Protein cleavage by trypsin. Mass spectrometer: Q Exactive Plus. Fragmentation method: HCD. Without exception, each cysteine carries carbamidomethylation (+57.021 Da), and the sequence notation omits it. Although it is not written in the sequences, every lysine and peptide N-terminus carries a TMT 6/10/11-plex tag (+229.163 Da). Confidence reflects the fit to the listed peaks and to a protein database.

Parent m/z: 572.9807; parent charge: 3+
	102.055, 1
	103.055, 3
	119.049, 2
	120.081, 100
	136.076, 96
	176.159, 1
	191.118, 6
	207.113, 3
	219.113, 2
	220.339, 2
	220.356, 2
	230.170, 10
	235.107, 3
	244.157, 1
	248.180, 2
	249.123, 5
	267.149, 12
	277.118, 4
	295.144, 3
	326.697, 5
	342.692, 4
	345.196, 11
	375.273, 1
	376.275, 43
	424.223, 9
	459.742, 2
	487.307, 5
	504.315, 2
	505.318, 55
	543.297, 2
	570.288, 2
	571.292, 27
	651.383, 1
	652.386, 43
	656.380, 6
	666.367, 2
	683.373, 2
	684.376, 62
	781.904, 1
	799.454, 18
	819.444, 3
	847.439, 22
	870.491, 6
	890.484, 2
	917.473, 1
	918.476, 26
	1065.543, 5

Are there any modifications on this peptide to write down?
None.

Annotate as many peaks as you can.
376.275  y1 +K
505.318  y2 +E
652.386  y3 +F
326.697  y3²⁺
799.454  y4 +F
870.491  y5 +A
345.196  b1 +D
571.292  b3 +PE
684.376  b4 +I
847.439  b5 +Y
918.476  b6 +A
1065.543  b7 +F
487.307  y2-H2O
244.157  y2-H2O²⁺
666.367  b4-H2O
543.297  a3
656.380  a4
819.444  a5
890.484  a6
191.118  int. AF-CO
207.113  int. YA-CO
219.113  int. AF
235.107  int. YA
249.123  int. FE-CO
267.149  int. FF-CO
277.118  int. FE
295.144  int. FF
102.055  Imm-E
120.081  Imm-F
136.076  Imm-Y
230.170  whole tag

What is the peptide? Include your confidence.
DPEIYAFFEK
Conf.: very strong, 99%

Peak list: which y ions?
y1, y2, y3, y4 and y5.

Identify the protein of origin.
Hydroxylamine reductase (priS, A0ABX6NGL5), residues 170 to 179; number of other genes with the same peptide: 1.